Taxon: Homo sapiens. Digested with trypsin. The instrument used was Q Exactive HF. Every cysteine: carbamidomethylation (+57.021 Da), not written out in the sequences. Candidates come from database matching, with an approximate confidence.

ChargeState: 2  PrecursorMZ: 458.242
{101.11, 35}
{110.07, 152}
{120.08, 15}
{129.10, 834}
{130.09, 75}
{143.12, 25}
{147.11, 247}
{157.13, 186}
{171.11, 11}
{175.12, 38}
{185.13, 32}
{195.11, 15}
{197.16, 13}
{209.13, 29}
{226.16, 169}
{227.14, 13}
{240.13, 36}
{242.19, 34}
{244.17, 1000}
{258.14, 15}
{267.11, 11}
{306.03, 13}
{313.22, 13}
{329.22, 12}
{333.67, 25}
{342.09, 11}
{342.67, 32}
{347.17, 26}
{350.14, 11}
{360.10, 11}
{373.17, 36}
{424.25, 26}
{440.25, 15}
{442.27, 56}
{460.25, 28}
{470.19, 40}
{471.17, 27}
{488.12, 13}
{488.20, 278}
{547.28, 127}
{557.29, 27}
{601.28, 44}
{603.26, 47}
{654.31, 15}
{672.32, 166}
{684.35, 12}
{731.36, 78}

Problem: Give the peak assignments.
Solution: {"147.11": "y1", "244.17": "y2", "603.26": "y5", "731.36": "y6", "185.13": "b2", "313.22": "b3", "442.27": "b4", "557.29": "b5", "672.32": "b6", "129.10": "y1-H2O", "130.09": "y1-NH3", "226.16": "y2-H2O", "227.14": "y2-NH3", "424.25": "b4-H2O", "654.31": "b6-H2O", "157.13": "a2", "240.13": "internal KE-H2O", "242.19": "internal LK", "258.14": "internal KE", "342.09": "internal EDD-H2O", "360.10": "internal EDD", "373.17": "internal KED", "488.20": "internal KEDD", "101.11": "Imm-K"}

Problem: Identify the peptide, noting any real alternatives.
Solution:
- ALKEDDPK - 0.99